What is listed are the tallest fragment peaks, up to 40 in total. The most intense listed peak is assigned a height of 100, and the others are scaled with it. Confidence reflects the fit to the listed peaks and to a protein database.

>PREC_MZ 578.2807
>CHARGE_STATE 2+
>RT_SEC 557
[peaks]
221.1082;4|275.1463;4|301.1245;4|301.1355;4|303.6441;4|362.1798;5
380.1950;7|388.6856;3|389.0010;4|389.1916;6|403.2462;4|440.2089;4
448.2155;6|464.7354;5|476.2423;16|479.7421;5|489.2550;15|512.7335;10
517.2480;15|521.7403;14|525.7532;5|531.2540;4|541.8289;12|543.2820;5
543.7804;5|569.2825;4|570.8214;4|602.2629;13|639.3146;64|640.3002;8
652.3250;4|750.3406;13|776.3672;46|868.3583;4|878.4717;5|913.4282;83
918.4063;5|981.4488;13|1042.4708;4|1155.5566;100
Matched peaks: 476.2423: y4, 639.3146: y5, 776.3672: y6, 388.6856: y6++, 913.4282: y7, 1042.4708: y8, 521.7403: y8++, 380.1950: b3, 517.2480: b4, 981.4488: b8, 448.2155: y7-H2O++, 512.7335: y8-H2O++, 362.1798: b3-H2O, 489.2550: a4, 569.2825: precursor-H2O++, 1155.5566: precursor
Putative IDs:
1. IEHHYSVDR 0.99
PTMs: none; Molecular formula: C50H74N16O16; Error: -0.0 ppm; Bonds covered: 6 of 8; Protein match: Hypothetical transglycosylase (BruAb2_0070, Q57A13); Location: 119-127; Organism: Brucella abortus; Measured neutral mass: 1154.547 Da

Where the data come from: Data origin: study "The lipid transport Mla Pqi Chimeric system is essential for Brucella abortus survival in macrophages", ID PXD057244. The sample was obtained from Brucella abortus. Experimental condition: material: cell lysate; extract: Strep-tag affinity pull-down of MpcA (MagStrep XT beads). Enzyme used for proteolysis: trypsin. Acquisition was done on timsTOF Pro.